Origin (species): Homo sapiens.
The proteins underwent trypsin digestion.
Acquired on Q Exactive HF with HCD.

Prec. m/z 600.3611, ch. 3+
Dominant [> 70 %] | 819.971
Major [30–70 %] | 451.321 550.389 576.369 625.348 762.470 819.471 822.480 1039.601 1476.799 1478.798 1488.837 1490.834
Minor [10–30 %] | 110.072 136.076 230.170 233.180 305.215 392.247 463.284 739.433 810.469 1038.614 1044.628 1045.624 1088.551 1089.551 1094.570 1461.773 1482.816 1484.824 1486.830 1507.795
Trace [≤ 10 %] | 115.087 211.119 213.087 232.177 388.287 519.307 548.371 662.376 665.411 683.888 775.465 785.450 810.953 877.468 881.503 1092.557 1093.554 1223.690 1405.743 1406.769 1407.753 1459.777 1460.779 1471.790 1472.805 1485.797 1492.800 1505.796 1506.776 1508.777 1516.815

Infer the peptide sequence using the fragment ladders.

The uncharged mass of the precursor at m/z 600.3611 (3+) is 1798.061 Da.

The y ions, taken from the C-terminus, build up from water plus a proton (19.018):
y1 451.321: +432.303 = K(+304.21)
y2 550.389: +99.068 = V
y3 665.411: +115.022 = D
y4 762.470: +97.059 = P
Final y -> MH+: 1036.60 = an unread stretch

With a proton (1.007) as the starting point, the b ladder from the N-terminus reads:
b1 392.247: +391.240 = S with the terminal +304.21
b2 463.284: +71.037 = A
b3 576.369: +113.085 = L/I
b4 739.433: +163.064 = Y
b5 810.469: +71.036 = A
b6 881.503: +71.034 = A

From b 881.503, y 762.470 and the neutral mass: 156.10 = R

[TMTpro]-SAIYAARPDVK[TMTpro] matches; calculated mass 1798.060 Da. Caveat: nothing in these steps tells L from I.

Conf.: 99%
Matched peaks:
451.321 y1
576.369 b3
625.348 b9++
762.470 y4
550.389 y2
136.076 Y immonium
463.284 b2
305.215 intact tag
739.433 b4
392.247 b1
810.469 b5
519.307 b7++
881.503 b6
665.411 y3
548.371 a3